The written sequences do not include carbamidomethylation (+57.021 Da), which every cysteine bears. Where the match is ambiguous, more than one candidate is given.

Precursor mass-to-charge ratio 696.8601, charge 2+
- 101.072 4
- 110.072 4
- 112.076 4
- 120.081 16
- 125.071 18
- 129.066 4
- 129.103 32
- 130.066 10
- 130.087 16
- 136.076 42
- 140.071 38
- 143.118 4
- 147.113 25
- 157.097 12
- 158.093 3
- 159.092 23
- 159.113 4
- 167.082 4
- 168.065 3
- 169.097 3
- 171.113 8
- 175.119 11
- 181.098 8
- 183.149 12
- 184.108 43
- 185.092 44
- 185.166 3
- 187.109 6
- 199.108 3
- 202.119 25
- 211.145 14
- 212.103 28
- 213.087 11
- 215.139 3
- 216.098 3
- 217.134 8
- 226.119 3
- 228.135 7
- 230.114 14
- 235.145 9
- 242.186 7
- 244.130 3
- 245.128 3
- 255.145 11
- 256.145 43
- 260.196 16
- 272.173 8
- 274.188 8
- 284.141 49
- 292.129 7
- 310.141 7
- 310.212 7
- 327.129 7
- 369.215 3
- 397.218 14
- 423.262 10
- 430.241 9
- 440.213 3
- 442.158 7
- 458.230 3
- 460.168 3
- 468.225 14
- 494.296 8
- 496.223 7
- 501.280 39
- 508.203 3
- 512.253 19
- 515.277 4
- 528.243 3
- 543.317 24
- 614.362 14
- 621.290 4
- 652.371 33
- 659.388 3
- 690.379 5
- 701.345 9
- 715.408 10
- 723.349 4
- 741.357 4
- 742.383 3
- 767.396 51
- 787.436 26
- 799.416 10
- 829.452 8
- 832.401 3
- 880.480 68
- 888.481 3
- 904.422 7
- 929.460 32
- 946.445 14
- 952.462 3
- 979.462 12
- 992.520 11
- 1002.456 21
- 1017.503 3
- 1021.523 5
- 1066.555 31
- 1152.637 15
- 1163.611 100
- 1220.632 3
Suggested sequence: QTPWLDGTAYLK
Certainty: almost certain, 99%
Modifications: none; Chemical formula: C65H97N15O19; Calculated monoisotopic mass: 1391.7085 Da; Precursor error: -2.1 ppm; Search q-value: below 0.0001; Stretches of unproven order: Q1-T2, G7-T8
Marked peaks:
- 101.072: a1
- 129.103: y1-H2O
- 130.087: y1-NH3
- 136.076: imm. Y
- 147.113: y1
- 159.092: imm. W
- 202.119: a2
- 212.103: b2-H2O
- 213.087: b2-NH3
- 230.114: b2
- 242.186: y2-H2O
- 260.196: y2
- 310.141: b3-NH3
- 423.262: y3
- 494.296: y4
- 496.223: b4-NH3
- 512.253: internal PWLD
- 652.371: y6
- 723.349: b6-H2O
- 741.357: b6
- 767.396: y7
- 880.480: y8
- 952.462: b9-H2O
- 1066.555: y9
- 1163.611: y10

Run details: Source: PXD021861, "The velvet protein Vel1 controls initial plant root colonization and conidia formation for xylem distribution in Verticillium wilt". The sample was sourced from Verticillium dahliae JR2. The sample: strain: JR2; material: mycelium; medium: potato dextrose medium; time: 72 h growth; extract: GFP-Trap affinity pull-down. The protease here was trypsin. The instrument was Q Exactive HF. The peak lists were processed by MaxQuant, which moves fragments of known charge to their 1+ m/z.